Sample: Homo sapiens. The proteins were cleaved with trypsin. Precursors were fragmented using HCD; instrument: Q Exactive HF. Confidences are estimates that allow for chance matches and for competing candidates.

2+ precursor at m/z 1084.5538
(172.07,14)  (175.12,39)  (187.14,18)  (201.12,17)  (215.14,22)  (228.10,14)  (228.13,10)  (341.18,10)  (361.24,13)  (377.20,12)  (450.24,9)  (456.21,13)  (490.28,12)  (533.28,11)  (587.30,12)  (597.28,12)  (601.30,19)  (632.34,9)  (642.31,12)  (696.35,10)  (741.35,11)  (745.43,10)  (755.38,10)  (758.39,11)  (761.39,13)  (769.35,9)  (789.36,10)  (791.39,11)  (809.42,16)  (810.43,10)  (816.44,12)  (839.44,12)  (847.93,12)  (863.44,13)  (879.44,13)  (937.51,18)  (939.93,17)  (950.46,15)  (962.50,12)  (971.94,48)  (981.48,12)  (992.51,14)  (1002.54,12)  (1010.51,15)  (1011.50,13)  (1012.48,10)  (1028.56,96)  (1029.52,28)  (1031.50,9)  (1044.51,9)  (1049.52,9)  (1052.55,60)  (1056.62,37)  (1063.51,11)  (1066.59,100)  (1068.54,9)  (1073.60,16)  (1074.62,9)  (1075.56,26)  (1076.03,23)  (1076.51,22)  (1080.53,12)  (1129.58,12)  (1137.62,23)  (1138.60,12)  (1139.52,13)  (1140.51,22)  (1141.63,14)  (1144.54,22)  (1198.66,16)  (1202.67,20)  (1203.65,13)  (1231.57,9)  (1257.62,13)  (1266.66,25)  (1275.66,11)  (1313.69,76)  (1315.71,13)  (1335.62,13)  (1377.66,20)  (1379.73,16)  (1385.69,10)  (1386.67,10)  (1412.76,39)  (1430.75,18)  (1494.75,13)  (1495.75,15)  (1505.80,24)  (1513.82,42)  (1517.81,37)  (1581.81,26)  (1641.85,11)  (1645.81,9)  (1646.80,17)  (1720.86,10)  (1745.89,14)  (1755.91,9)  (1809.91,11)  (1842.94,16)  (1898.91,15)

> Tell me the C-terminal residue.
R, that is, arginine.

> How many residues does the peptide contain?
The peptide has 19 residues.

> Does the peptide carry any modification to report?
Yes, this peptide carries oxidation on M16.

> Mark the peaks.
175.12 -> y1 +R, 450.24 -> y3 +FQ, 597.28 -> y4 +M(ox), 696.35 -> y5 +V, 809.42 -> y6 +L, 937.51 -> y7 +K, 1066.59 -> y8 +E, 1137.62 -> y9 +A, 1266.66 -> y10 +E, 1379.73 -> y11 +L, 1494.75 -> y12 +D, 1581.81 -> y13 +S, 791.39 -> y13++, 847.93 -> y14++ +L, 1809.91 -> y15 +D, 587.30 -> b6, 789.36 -> b8 +SD, 1031.50 -> b10 +LE, 1231.57 -> b12 +AE, 533.28 -> y4-CH4SO, 745.43 -> y6-CH4SO, 1073.60 -> y9-CH4SO, 839.44 -> y14-NH3++, 228.10 -> b3-H2O, 341.18 -> b4-H2O, 456.21 -> b5-H2O, 1052.55 -> parent-CH4SO++, 1075.56 -> parent-H2O++, 1076.03 -> parent-NH3++, 1495.75 -> y12 isotope

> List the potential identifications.
GSTLDLSDLEAEKLVM(ox)FQR (confidence 0.99)

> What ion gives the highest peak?
The peak at m/z 1066.59 belongs to y8, i.e. the last 8 residues (EKLVMFQR), charge 1+.

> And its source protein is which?
Stearoyl-CoA desaturase (SCD, O00767), residues 197 to 215.

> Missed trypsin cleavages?
1, located after K13.

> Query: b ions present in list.
b6, b8, b10 and b12.